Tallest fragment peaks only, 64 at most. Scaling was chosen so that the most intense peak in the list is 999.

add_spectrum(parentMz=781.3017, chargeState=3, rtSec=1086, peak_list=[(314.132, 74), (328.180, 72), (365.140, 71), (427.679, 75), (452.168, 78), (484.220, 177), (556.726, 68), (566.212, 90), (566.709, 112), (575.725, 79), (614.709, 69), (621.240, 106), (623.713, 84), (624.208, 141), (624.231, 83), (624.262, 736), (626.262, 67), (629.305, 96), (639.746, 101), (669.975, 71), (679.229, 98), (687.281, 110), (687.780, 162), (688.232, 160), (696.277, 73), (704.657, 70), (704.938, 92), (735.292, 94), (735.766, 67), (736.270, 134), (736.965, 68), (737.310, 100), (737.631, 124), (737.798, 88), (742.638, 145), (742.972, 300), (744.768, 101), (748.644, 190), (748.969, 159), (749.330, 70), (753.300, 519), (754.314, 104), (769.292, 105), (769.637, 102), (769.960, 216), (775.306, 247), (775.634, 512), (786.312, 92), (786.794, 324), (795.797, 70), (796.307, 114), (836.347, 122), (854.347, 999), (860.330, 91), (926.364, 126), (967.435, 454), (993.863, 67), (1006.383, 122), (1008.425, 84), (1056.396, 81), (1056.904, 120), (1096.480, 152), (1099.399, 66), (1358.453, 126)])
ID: ETTC(cam)SKES(ph)NEELTESC(cam)ETK (confidence 35%) / ETTC(cam)S(ph)KESNEELTESC(cam)ETK (confidence 35%) / ETT(ph)C(cam)SKESNEELTESC(cam)ETK (confidence 15%) / ET(ph)TC(cam)SKESNEELTESC(cam)ETK (confidence 5%)
Observed mass: 2340.883 Da
Explained peaks for the leading candidate: 624.262 is y5 | 753.300 is y6 | 854.347 is y7 | 427.679 is y7 2+ | 967.435 is y8 | 484.220 is y8 2+ | 1096.480 is y9 | 1056.396 is y17 2+ | 836.347 is b7 | 623.713 is b10 2+ | 688.232 is b11 2+ | 744.768 is b12 2+ | 735.292 is y6-H2O | 736.270 is y6-NH3 | 314.132 is b3-H2O | 614.709 is b10-H2O 2+ | 1358.453 is b11-NH3 | 679.229 is b11-H2O 2+ | 735.766 is b12-H2O 2+ | 786.794 is b13-NH3 2+ | 748.644 is precursor-H3PO4 3+ | 775.306 is precursor-H2O 3+ | 775.634 is precursor-NH3 3+ | 1056.904 is y17 2+ isotope

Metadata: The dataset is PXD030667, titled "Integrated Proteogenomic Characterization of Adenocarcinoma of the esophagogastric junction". The biological material was derived from Homo sapiens. Enzyme used for proteolysis: trypsin. Source instrument: autoflex.